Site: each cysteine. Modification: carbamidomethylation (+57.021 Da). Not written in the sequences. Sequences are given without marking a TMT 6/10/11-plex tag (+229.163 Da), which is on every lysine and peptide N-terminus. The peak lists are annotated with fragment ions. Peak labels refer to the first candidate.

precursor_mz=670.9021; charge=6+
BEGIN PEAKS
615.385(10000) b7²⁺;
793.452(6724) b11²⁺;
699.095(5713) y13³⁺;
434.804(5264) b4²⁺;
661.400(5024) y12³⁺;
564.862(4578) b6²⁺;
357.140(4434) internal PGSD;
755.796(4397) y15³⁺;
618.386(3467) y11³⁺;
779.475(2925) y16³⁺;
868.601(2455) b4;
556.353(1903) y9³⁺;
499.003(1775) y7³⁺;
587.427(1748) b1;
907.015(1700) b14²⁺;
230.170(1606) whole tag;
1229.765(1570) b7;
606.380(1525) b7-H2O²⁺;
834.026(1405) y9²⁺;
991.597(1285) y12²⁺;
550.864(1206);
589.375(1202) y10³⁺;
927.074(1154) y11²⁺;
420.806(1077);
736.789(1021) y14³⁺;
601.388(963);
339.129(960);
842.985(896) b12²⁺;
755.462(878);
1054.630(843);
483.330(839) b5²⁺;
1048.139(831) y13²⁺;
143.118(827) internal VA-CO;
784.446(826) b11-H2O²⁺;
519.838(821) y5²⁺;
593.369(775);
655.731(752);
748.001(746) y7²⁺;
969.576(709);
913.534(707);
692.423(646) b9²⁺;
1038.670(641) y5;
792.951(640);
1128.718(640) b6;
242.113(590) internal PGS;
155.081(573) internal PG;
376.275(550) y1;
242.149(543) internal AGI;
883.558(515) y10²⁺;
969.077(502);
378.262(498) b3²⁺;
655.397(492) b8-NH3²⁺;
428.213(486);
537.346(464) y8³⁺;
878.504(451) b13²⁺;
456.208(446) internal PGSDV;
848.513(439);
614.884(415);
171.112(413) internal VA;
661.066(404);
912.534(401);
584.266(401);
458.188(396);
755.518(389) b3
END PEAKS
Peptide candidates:
1. KPALPYTPGSDVAGIIESVGDKVSAFKK - 0.99
Mods: only the fixed ones | Molecular formula: C171[13C]20H312N37[15N]5O50 | Calculated monoisotopic mass: 4019.3685 Da | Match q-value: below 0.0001 | Observed mass: 4019.369 Da | Residues the ladder does not order: P2-A3, P8-G9, S10-D11, K22-V23, S24-K27

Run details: The sample originates from Mus musculus. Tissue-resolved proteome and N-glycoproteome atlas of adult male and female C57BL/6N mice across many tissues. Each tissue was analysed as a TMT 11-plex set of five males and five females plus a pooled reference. The sample: strain: C57BL/6N; sex: male and female mixed in TMT set. Cleavage enzyme: trypsin. Recorded with HCD fragmentation (instrument: Orbitrap Exploris 240).